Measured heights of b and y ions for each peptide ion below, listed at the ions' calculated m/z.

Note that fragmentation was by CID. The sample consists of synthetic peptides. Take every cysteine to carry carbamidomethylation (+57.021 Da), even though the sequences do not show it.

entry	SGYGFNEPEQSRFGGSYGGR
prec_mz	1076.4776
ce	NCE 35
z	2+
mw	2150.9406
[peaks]
365.1456 , 8 (b(4)+)
452.2252 , 47 (y(4)+)
512.2140 , 76 (b(5)+)
522.2545 , 41 (y(10)++)
539.2573 , 90 (y(5)+)
586.2838 , 282 (y(11)++)
596.2787 , 10 (y(6)+)
626.2569 , 40 (b(6)+)
653.3002 , 298 (y(7)+)
699.3315 , 999 (y(13)++)
755.2995 , 257 (b(7)+)
800.3686 , 252 (y(8)+)
807.3526 , 82 (b(15)++)
852.3522 , 57 (b(8)+)
894.4084 , 78 (y(16)++)
932.4003 , 94 (b(17)++)
956.4697 , 37 (y(9)+)
960.9110 , 81 (b(18)++)
981.3948 , 216 (b(9)+)
989.4218 , 17 (b(19)++)
1004.4508 , 144 (y(18)++)
1032.9615 , 906 (y(19)++)
1171.5603 , 585 (y(11)+)
1300.6029 , 16 (y(12)+)
1352.5865 , 175 (b(12)+)
1397.6556 , 314 (y(13)+)
1499.6550 , 197 (b(13)+)
1526.6982 , 10 (y(14)+)
1556.6764 , 72 (b(14)+)
1640.7412 , 32 (y(15)+)
1700.7300 , 20 (b(16)+)
1844.8311 , 35 (y(17)+)
1977.8362 , 141 (b(19)+)

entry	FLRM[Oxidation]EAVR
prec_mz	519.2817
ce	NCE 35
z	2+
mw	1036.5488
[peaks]
175.1190 , 749 (y(1)+)
261.1598 , 125 (b(2)+)
274.1874 , 81 (y(2)+)
311.1549 , 51 (y(5)++)
345.2245 , 935 (y(3)+)
347.1731 , 61 (b(5)++)
382.6916 , 213 (b(6)++)
389.2054 , 197 (y(6)++)
417.2609 , 391 (b(3)+)
432.2258 , 357 (b(7)++)
445.7475 , 414 (y(7)++)
474.2671 , 800 (y(4)+)
564.2963 , 200 (b(4)+)
621.3025 , 371 (y(5)+)
693.3389 , 756 (b(5)+)
764.3760 , 264 (b(6)+)
777.4036 , 216 (y(6)+)
863.4444 , 999 (b(7)+)
890.4877 , 344 (y(7)+)

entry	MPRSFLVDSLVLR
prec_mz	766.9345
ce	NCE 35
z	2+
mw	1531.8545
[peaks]
288.2030 , 16 (y(2)+)
385.2016 , 37 (b(3)+)
387.2714 , 17 (y(3)+)
401.2451 , 13 (y(7)++)
416.2309 , 15 (b(7)++)
457.7871 , 5 (y(8)++)
472.2337 , 8 (b(4)+)
473.7444 , 33 (b(8)++)
500.3555 , 18 (y(4)+)
517.2604 , 18 (b(9)++)
531.3213 , 24 (y(9)++)
587.3875 , 999 (y(5)+)
619.3021 , 19 (b(5)+)
623.3367 , 26 (b(11)++)
652.8879 , 261 (y(11)++)
701.4142 , 92 (y(12)++)
702.4145 , 288 (y(6)+)
732.3862 , 41 (b(6)+)
801.4828 , 63 (y(7)+)
831.4545 , 58 (b(7)+)
914.5670 , 64 (y(8)+)
946.4815 , 805 (b(8)+)
1033.5135 , 19 (b(9)+)
1061.6354 , 80 (y(9)+)
1146.5975 , 44 (b(10)+)
1148.6674 , 182 (y(10)+)
1245.6660 , 57 (b(11)+)
1304.7686 , 2 (y(11)+)
1358.7501 , 121 (b(12)+)

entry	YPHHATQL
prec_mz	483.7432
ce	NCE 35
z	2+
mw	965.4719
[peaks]
260.1605 , 67 (y(2)+)
261.1234 , 90 (b(2)+)
268.1242 , 1 (b(4)++)
285.1557 , 1 (y(5)++)
303.6428 , 3 (b(5)++)
353.6852 , 396 (y(6)++)
361.2082 , 62 (y(3)+)
398.1823 , 47 (b(3)+)
402.2116 , 152 (y(7)++)
418.1959 , 999 (b(7)++)
432.2453 , 21 (y(4)+)
535.2412 , 52 (b(4)+)
569.3042 , 55 (y(5)+)
606.2783 , 105 (b(5)+)
706.3631 , 127 (y(6)+)
707.3260 , 191 (b(6)+)
803.4158 , 24 (y(7)+)
835.3846 , 46 (b(7)+)

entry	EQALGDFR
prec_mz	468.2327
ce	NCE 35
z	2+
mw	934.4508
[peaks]
175.1190 , 133 (y(1)+)
247.6215 , 26 (y(4)++)
258.1085 , 52 (b(2)+)
304.1635 , 25 (y(5)++)
322.1874 , 753 (y(2)+)
329.1456 , 52 (b(3)+)
403.7114 , 76 (y(7)++)
437.2143 , 627 (y(3)+)
442.2296 , 101 (b(4)+)
494.2358 , 999 (y(4)+)
499.2511 , 139 (b(5)+)
607.3198 , 164 (y(5)+)
614.2780 , 391 (b(6)+)
678.3569 , 143 (y(6)+)
761.3464 , 52 (b(7)+)
806.4155 , 55 (y(7)+)

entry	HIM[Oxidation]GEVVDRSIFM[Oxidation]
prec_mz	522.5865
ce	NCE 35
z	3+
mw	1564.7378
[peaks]
166.0532 , 152 (y(1)+)
228.1072 , 22 (b(4)++)
251.1503 , 86 (b(2)+)
292.6285 , 31 (b(5)++)
313.1216 , 380 (y(2)+)
335.1731 , 12 (y(5)++)
342.1627 , 56 (b(6)++)
391.6969 , 98 (b(7)++)
398.1856 , 31 (b(3)+)
426.2057 , 129 (y(3)+)
442.2207 , 150 (y(7)++)
449.2104 , 64 (b(8)++)
491.7549 , 153 (y(8)++)
513.2377 , 675 (y(4)+)
527.2609 , 14 (b(9)++)
556.2762 , 28 (y(9)++)
570.7770 , 76 (b(10)++)
584.2497 , 82 (b(5)+)
627.3190 , 623 (b(11)++)
658.3047 , 10 (y(11)++)
669.3389 , 110 (y(5)+)
683.3181 , 224 (b(6)+)
700.8532 , 999 (b(12)++)
714.8467 , 20 (y(12)++)
782.3865 , 44 (b(7)+)
784.3658 , 239 (y(6)+)
883.4342 , 49 (y(7)+)
897.4135 , 17 (b(8)+)
982.5026 , 4 (y(8)+)
1253.6307 , 1 (b(11)+)

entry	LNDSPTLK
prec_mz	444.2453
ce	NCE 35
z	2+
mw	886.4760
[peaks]
147.1128 , 23 (y(1)+)
228.1343 , 303 (b(2)+)
260.1969 , 17 (y(2)+)
330.6818 , 3 (y(6)++)
343.1612 , 114 (b(3)+)
361.2445 , 17 (y(3)+)
387.7032 , 278 (y(7)++)
430.1932 , 32 (b(4)+)
458.2973 , 193 (y(4)+)
527.2460 , 10 (b(5)+)
545.3293 , 226 (y(5)+)
628.2937 , 8 (b(6)+)
660.3563 , 999 (y(6)+)
741.3777 , 25 (b(7)+)
774.3992 , 268 (y(7)+)

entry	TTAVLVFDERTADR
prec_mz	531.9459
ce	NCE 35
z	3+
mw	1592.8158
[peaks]
175.1190 , 32 (y(1)+)
181.0951 , 1 (y(3)++)
203.1026 , 67 (b(2)+)
231.6190 , 1 (y(4)++)
274.1397 , 24 (b(3)+)
290.1459 , 1 (y(2)+)
309.6695 , 4 (y(5)++)
361.1830 , 3 (y(3)+)
373.2082 , 48 (b(4)+)
374.1908 , 122 (y(6)++)
431.7043 , 28 (y(7)++)
462.2307 , 11 (y(4)+)
486.2922 , 36 (b(5)+)
566.8035 , 7 (b(10)++)
585.3607 , 18 (b(6)+)
611.3148 , 207 (y(10)++)
617.3273 , 3 (b(11)++)
618.3318 , 5 (y(5)+)
652.8459 , 6 (b(12)++)
660.8489 , 230 (y(11)++)
696.3675 , 999 (y(12)++)
710.3594 , 7 (b(13)++)
732.4291 , 7 (b(7)+)
746.8914 , 36 (y(13)++)
747.3744 , 36 (y(6)+)
847.4560 , 8 (b(8)+)
862.4013 , 1 (y(7)+)
976.4986 , 1 (b(9)+)
1108.5382 , 1 (y(9)+)
1132.5997 , 1 (b(10)+)
1221.6222 , 1 (y(10)+)

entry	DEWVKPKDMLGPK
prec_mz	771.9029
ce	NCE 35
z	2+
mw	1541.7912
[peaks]
244.1656 , 62 (y(2)+)
245.0768 , 80 (b(2)+)
301.1870 , 94 (y(3)+)
378.1898 , 8 (b(6)++)
414.2711 , 85 (y(4)+)
431.1561 , 541 (b(3)+)
442.2372 , 20 (b(7)++)
443.2468 , 48 (y(8)++)
499.7507 , 26 (b(8)++)
507.2943 , 162 (y(9)++)
530.2245 , 222 (b(4)+)
545.3116 , 346 (y(5)+)
556.8284 , 137 (y(10)++)
565.2710 , 30 (b(9)++)
621.8130 , 16 (b(10)++)
649.8681 , 752 (y(11)++)
650.3237 , 752 (b(11)++)
658.3195 , 53 (b(5)+)
660.3385 , 116 (y(6)+)
698.8501 , 109 (b(12)++)
714.3894 , 999 (y(12)++)
755.3723 , 115 (b(6)+)

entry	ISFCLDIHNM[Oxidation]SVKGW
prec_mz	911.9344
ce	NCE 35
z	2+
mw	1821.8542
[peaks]
262.1186 , 5 (y(2)+)
348.1918 , 48 (b(3)+)
390.2136 , 647 (y(3)+)
419.1998 , 18 (y(7)++)
489.2820 , 102 (y(4)+)
508.2224 , 182 (b(4)+)
544.2713 , 34 (y(9)++)
576.3140 , 275 (y(5)+)
601.7848 , 52 (y(10)++)
621.3065 , 108 (b(5)+)
624.2810 , 152 (b(10)++)
667.7970 , 135 (b(11)++)
717.3312 , 193 (b(12)++)
723.3494 , 218 (y(6)+)
736.3334 , 577 (b(6)+)
738.3421 , 396 (y(12)++)
781.3787 , 434 (b(13)++)
809.8895 , 879 (b(14)++)
811.8763 , 927 (y(13)++)
837.3923 , 956 (y(7)+)
849.4175 , 271 (b(7)+)
855.3923 , 436 (y(14)++)
974.4512 , 825 (y(8)+)
986.4764 , 572 (b(8)+)
1087.5353 , 814 (y(9)+)
1100.5193 , 227 (b(9)+)
1202.5623 , 512 (y(10)+)
1247.5547 , 248 (b(10)+)
1315.6464 , 172 (y(11)+)
1334.5868 , 185 (b(11)+)
1433.6552 , 999 (b(12)+)
1475.6770 , 78 (y(12)+)
1561.7501 , 43 (b(13)+)
1622.7454 , 15 (y(13)+)